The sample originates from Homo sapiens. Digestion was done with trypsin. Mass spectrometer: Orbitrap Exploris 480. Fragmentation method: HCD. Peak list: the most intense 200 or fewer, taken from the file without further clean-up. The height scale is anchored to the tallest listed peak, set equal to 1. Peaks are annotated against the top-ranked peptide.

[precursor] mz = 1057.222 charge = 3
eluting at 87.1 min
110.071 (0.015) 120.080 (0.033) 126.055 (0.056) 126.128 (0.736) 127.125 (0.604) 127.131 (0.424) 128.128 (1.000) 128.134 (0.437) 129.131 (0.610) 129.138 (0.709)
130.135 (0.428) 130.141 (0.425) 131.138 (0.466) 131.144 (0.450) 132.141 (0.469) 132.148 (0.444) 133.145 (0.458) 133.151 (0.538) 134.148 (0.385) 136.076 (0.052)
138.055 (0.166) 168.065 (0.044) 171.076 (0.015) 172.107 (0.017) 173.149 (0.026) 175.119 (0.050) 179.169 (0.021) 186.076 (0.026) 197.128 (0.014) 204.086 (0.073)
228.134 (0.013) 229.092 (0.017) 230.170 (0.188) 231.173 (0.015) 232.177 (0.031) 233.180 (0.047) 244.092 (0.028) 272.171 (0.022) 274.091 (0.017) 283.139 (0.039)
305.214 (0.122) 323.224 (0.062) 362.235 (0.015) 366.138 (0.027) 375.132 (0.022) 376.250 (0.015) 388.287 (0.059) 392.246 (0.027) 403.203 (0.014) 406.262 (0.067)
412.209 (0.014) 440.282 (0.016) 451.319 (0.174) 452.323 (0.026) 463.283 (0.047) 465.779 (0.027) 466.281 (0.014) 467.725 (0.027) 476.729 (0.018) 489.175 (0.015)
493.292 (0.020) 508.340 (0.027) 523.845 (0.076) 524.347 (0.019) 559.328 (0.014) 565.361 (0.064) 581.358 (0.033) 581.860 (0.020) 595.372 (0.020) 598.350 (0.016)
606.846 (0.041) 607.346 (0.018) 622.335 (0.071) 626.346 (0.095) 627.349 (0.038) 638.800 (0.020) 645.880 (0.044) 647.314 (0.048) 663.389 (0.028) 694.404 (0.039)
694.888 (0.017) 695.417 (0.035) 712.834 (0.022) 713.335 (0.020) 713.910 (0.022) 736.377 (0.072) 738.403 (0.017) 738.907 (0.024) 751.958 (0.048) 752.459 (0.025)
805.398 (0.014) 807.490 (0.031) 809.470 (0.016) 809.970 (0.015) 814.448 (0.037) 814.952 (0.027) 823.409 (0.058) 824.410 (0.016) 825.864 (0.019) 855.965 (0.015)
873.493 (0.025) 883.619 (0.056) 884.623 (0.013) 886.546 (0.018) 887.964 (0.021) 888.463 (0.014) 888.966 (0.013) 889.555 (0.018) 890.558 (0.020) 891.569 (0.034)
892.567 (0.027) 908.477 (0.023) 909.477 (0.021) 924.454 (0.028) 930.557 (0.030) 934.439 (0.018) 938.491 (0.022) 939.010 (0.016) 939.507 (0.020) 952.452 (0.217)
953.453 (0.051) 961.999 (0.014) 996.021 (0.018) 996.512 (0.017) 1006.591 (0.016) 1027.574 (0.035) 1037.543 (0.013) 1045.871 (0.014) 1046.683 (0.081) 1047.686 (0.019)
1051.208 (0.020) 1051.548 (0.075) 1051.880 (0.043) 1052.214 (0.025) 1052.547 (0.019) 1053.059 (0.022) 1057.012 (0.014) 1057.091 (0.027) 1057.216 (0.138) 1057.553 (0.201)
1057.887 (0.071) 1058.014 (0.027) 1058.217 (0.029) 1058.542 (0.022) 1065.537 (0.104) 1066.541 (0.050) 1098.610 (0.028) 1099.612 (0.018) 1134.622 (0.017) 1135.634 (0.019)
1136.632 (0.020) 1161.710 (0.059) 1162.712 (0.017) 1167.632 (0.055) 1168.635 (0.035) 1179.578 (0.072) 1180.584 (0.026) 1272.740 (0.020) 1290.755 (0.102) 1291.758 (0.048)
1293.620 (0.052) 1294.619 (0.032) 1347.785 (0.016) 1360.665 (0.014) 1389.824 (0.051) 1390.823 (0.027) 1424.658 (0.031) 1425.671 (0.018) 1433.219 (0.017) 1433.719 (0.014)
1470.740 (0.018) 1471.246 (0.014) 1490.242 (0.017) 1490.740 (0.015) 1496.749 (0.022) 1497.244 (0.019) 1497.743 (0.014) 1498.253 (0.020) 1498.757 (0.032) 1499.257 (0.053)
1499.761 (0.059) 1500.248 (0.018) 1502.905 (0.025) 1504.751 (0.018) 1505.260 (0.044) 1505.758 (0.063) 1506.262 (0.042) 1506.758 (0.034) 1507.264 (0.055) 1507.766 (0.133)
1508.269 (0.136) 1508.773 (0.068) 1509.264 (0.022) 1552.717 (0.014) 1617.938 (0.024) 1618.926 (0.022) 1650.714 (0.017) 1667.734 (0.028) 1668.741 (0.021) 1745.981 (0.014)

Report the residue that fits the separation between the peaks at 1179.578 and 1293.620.
The residue mass of asparagine (N) is 114.043, which matches the gap of 114.042.

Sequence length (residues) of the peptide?
19 residues.

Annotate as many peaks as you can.
y1 +K(+304.21) 451.319
y2 +K(+304.21) 883.619
y3 +Y 1046.683
y3^2 523.845
y4 +D 1161.710
y4^2 581.358
y5 +E 1290.755
y5^2 645.880
y6 +V 1389.824
y6^2 695.417
y7 +L 1502.905
y7^2 751.958
y8 +D 1617.938
y8^2 809.470
y9 +Q 1745.981
y9^2 873.493
y10^2 +M 939.010
b1 +(+304.21)-T 406.262
b2 +S 493.292
b3 +Q(+0.98) 622.335
b4 +N 736.377
b5 +S 823.409
b6 +E 952.452
b7 +L 1065.537
b8 +N 1179.578
b9 +N 1293.620
b10 +M 1424.658
b11 +Q 1552.717
b12 +D 1667.734
y5-H2O 1272.740
b5-H2O 805.398
b6-H2O 934.439
b12-NH3 1650.714
a6 924.454
a7 1037.543
prec-H2O^3 1051.208
prec-NH3^3 1051.548
prec^3 1057.216
internal LN 228.134
internal NN 229.092
internal Q(+0.98)N 244.092
internal MQD 375.132
internal NMQD 489.175
imm. Y 136.076
whole tag 305.214
reporter 126.128
reporter 127.125
reporter 127.131
reporter 128.128
reporter 128.134
reporter 129.131
reporter 129.138
reporter 130.135
reporter 130.141
reporter 131.138
reporter 131.144
reporter 132.141
reporter 132.148
reporter 133.145
reporter 133.151
reporter 134.148
y1 13C 452.323
y3^2 13C 524.347
y4^2 13C 581.860
y7^2 13C 752.459
y8^2 13C 809.970
b5 13C 824.410
y2 13C 884.623
y10^2 13C 939.507
b6 13C 953.453
y3 13C 1047.686
prec-NH3^3 13C 1051.880
prec-NH3^3 13C2 1052.214
prec-NH3^3 13C3 1052.547
prec^3 13C 1057.553
prec^3 13C2 1057.887
prec^3 13C3 1058.217
b7 13C 1066.541
y4 13C 1162.712
b8 13C 1180.584
y5 13C 1291.758
b9 13C 1294.619
y6 13C 1390.823
b10 13C 1425.671
b12 13C 1668.741

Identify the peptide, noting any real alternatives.
(+304.21)-TSQ(+0.98)NSELNNMQDLVEDYK(+304.21)K(+304.21) 0.90 / (+304.21)-TSQN(+0.98)SELNNMQDLVEDYK(+304.21)K(+304.21) 0.10
Too few site-determining ions to place the modification firmly.